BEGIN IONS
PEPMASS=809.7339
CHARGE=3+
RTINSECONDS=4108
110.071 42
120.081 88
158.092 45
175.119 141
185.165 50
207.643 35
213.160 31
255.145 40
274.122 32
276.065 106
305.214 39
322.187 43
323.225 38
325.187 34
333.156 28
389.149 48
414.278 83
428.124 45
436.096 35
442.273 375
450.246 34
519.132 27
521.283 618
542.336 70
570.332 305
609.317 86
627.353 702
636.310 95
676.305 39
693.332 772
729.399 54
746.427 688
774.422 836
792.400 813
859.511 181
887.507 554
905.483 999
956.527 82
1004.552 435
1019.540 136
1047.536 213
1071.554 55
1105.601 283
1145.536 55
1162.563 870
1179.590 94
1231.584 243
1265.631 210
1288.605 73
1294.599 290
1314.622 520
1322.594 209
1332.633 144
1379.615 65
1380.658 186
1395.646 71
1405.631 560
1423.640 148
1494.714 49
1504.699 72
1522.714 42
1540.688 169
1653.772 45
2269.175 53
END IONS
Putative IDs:
1. (tmtpro)-HQGFLC(cam)DC(cam)TVLVGDAQFR (99%)
Source protein: Zinc finger and BTB domain-containing protein 18 (Zbtb18, Q9JKY3)
Location: 19-36
Precursor neutral mass: 2426.180 Da
Residues the ladder does not order: none
Annotation: 110.071: imm(H); 120.081: imm(F); 158.092: y1-NH3+; 175.119: y1+; 185.165: int(VL-CO); 213.160: int(VL); 274.122: int(LC(cam)); 276.065: int(C(cam)D); 305.214: tag ion; 322.187: y2+; 333.156: int(QGF); 389.149: int(LC(cam)D); 414.278: a1+; 436.096: int(C(cam)DC(cam)); 442.273: b1+; 450.246: y3+; 521.283: y4+; 542.336: a2+; 570.332: b2+; 627.353: b3+; 636.310: y5+; 676.305: y6-NH3+; 693.332: y6+; 746.427: a4+; 774.422: b4+; 792.400: y7+; 859.511: a5+; 887.507: b5+; 905.483: y8+; 1004.552: y9+; 1019.540: a6+; 1047.536: b6+; 1105.601: y10+; 1145.536: b7-NH3+; 1162.563: b7+; 1265.631: y11+; 1294.599: a8+; 1322.594: b8+; 1380.658: y12+; 1395.646: a9+; 1405.631: b9-H2O+; 1423.640: b9+; 1494.714: a10+; 1504.699: b10-H2O+; 1522.714: b10+; 1540.688: y13+; 1653.772: y14+

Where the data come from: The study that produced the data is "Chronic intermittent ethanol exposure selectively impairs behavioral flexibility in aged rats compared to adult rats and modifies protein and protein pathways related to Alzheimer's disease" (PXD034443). This one is from Rattus norvegicus. Recorded for this sample: material: hippocampus; time: aged (70 weeks old at start); tmt mix: ethanol gavage and water gavage rats; fraction: 1. Enzyme: trypsin. Source instrument: Q Exactive HF.